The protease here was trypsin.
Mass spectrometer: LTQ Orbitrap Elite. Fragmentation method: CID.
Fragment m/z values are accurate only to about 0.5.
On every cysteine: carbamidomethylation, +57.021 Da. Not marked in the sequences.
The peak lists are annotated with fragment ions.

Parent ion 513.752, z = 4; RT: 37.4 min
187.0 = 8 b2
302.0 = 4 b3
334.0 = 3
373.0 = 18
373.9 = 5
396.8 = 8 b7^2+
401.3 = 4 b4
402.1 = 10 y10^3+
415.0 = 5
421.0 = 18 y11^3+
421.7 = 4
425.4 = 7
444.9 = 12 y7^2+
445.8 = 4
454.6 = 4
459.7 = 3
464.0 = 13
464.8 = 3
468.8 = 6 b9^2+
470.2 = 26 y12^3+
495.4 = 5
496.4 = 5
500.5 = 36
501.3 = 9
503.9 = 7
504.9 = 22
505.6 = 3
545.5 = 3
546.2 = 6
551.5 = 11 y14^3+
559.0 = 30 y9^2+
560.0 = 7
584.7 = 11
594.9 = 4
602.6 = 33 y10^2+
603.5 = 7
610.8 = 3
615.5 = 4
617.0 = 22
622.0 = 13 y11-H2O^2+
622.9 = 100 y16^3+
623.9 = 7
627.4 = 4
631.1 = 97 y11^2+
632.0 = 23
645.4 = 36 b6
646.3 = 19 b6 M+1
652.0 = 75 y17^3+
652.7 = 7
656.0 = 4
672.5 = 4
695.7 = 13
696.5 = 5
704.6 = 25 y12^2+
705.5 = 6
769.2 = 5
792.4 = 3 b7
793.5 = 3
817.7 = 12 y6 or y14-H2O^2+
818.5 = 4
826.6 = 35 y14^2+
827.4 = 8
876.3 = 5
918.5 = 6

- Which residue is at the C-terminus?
  Arginine [R].

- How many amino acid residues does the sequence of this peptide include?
  Residue count: 18.

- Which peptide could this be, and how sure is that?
  VSDVDEFGSVEAQEEKKR
Confidence in the match: 99%

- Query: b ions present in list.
  b2, b3, b4, b6, b7 and b9.

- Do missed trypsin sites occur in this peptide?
  2 in total, after K16 and K17.